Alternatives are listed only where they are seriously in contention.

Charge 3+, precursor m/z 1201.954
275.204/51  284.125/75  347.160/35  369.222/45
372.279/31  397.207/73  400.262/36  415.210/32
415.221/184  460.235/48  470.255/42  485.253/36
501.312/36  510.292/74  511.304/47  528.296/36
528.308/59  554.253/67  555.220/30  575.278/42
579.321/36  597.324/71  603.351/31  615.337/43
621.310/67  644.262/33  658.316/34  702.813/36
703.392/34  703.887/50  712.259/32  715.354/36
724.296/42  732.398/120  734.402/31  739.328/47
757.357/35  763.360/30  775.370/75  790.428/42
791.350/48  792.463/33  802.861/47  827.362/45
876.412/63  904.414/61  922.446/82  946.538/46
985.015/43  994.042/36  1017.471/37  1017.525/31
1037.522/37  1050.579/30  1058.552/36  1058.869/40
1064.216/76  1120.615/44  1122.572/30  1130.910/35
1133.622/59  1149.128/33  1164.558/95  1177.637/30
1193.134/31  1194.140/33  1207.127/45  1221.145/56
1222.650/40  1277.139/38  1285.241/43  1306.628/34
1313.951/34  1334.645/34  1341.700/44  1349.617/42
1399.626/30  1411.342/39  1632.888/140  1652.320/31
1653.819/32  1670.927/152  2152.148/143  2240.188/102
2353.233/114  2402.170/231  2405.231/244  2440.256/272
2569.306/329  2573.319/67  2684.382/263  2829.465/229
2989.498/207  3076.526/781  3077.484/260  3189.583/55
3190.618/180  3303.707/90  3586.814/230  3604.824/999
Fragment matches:
* 275.204 = y2
* 284.125 = b3-H2O
* 397.207 = b4-H2O
* 415.221 = b4
* 510.292 = b5-H2O
* 528.308 = b5
* 597.324 = b6-H2O
* 615.337 = b6
* 703.392 = y14^2
* 757.357 = b7-H2O
* 775.370 = b7
* 904.414 = b8-H2O
* 922.446 = b8
* 946.538 = y9
* 1017.525 = b9-H2O
* 1164.558 = b10
* 1341.700 = y26^2
* 1632.888 = y16
* 2152.148 = y21
* 2353.233 = y23
* 2440.256 = y24
* 2569.306 = y25
* 2829.465 = y27
* 2989.498 = y28
* 3076.526 = y29
* 3189.583 = y30
Shortlist:
1. EATLISC(cam)FIESNSSTALFNLTTASVTGQNGITKK	90%
Modifications: carbamidomethylation on C7 | Theoretical neutral mass: 3602.8138 Da | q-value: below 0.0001 | From protein: L-type lectin-like domain-containing protein (D1632_03295, A0A3M7LEM8) | Position in protein: 439-472 | Precursor neutral mass: 3602.840 Da

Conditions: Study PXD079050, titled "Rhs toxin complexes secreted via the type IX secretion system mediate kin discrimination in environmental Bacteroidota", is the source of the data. Sample origin: Chryseobacterium nematophagum. Sample conditions: material: culture supernatant (secreted proteins); genotype: wild type; time: overnight culture; extract: TCA precipitation. The proteins underwent trypsin digestion. Instrument for these spectra: timsTOF HT.